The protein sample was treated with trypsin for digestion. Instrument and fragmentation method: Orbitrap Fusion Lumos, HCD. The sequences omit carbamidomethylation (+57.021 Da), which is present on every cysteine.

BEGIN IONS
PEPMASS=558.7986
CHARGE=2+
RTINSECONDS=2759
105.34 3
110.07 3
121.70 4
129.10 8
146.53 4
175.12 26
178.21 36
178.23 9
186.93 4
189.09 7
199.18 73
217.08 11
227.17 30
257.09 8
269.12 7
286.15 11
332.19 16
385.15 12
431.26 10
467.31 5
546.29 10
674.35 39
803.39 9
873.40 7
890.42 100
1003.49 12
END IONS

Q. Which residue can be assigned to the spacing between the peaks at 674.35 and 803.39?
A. For a gap of 129.04, the match is glutamate (E), with residue mass 129.04.

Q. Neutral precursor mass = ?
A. Subtract 1.00728 from the m/z and multiply the result by 2: 1115.583 Da.

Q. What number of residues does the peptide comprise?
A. Number of residues: 11.

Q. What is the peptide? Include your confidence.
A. LLSEGADVNAK
Probability: 99%
Alternative assignments: none close

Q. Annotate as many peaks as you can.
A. 332.19: y(3), 431.26: y(4), 546.29: y(5), 674.35: y(7), 803.39: y(8), 890.42: y(9), 1003.49: y(10), 227.17: b(2), 129.10: y(1)-H2O, 873.40: y(9)-NH3, 199.18: a(2), 189.09: internal SE-CO, 217.08: internal SE